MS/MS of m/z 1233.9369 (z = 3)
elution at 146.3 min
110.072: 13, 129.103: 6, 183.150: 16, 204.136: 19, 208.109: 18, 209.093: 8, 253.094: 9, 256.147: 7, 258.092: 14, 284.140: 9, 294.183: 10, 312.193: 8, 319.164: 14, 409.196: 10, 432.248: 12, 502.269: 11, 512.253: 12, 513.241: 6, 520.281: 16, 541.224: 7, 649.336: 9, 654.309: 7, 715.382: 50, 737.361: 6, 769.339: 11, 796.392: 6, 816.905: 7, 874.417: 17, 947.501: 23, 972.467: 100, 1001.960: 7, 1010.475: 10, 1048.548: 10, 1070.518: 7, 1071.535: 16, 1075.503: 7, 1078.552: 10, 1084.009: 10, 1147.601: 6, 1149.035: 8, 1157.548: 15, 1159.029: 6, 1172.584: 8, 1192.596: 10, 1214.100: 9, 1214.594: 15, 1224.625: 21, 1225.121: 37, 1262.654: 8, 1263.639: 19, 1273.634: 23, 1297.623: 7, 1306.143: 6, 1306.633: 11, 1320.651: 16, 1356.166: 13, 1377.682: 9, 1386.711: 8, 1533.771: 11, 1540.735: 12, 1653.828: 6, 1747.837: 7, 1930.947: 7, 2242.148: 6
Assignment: HDRPGLLSMANAGPNTN(+0.98)GSQFFITTVPC(+57.02)PWLDGK
Assignment confidence: almost certain, 98%
Elemental formula: C163H247N45O50S2 | Matched intensity: 60% | Precursor neutral mass: 3698.789 Da | Order not shown by the fragments: H1-D2, P4-A10, P14-T16, G18-Q20, P27-C28, P29-W30, G33-K34
Matched peaks: y2 = 204.136, y3 = 319.164, y4 = 432.248, y6 = 715.382, y8 = 972.467, y9 = 1071.535, y10 = 1172.584, y11 = 1273.634, y12 = 1386.711, b2 = 253.094, b3 = 409.196, b10 = 1078.552, b11 = 1192.596, b12 = 1263.639, b13 = 1320.651, b16^2+ = 816.905, b17 = 1747.837, b17^2+ = 874.417, b20^2+ = 1010.475, b21^2+ = 1084.009, b22^2+ = 1157.548, y1-H2O = 129.103, b20-NH3^2+ = 1001.960, b21-NH3^2+ = 1075.503, b22-NH3^2+ = 1149.035, b26-NH3^2+ = 1356.166, int PW-CO = 256.147, int PC(+57.02) = 258.092, int PW = 284.140, int PWLD = 512.253, int PC(+57.02)PW = 541.224, int PC(+57.02)PWL = 654.309, int PC(+57.02)PWLD = 769.339, Imm-H = 110.072

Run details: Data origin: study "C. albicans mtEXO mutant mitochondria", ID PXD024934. The sample derives from Candida albicans. The peptides result from digestion with trypsin. Precursors were fragmented using HCD; instrument: LTQ Orbitrap Elite.